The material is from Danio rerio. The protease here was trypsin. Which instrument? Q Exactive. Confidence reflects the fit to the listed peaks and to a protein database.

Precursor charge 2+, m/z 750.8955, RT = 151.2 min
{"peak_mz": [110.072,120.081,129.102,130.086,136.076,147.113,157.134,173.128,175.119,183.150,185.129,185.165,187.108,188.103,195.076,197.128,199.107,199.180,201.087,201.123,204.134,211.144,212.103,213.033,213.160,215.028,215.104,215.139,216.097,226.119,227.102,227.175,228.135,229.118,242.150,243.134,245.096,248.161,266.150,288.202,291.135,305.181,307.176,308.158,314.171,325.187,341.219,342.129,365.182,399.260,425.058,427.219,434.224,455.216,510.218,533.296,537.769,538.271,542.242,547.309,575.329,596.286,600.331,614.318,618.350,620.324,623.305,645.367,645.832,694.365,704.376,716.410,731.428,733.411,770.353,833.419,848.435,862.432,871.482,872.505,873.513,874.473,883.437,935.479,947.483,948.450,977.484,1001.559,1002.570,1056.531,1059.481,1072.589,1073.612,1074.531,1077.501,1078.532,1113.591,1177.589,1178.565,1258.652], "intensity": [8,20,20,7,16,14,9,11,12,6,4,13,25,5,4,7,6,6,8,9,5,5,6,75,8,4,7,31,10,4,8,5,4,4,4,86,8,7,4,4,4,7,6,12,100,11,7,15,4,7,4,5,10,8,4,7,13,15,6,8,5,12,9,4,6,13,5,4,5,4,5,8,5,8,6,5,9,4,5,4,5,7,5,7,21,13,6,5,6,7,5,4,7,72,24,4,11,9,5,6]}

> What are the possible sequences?
IEALPEDISVETGK (confidence 0.99)

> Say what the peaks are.
y1-H2O at 129.10; y1-NH3 at 130.09; y1 at 147.11; y2-NH3 at 187.11; y2 at 204.13; a2 at 215.14; b2 at 243.13; y3 at 305.18; b3 at 314.17; internal PED at 342.13; y4 at 434.22; internal LPED at 455.22; y5 at 533.30; y10++ at 537.77; y10++ 13C at 538.27; internal PEDIS at 542.24; y6 at 620.32; y7 at 733.41; y8 at 848.44; y9 at 977.48; y10 at 1074.53; y12 at 1258.65

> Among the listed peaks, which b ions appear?
b2 and b3.

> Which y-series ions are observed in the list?
y1, y2, y3, y4, y5, y6, y7, y8, y9, y10 and y12.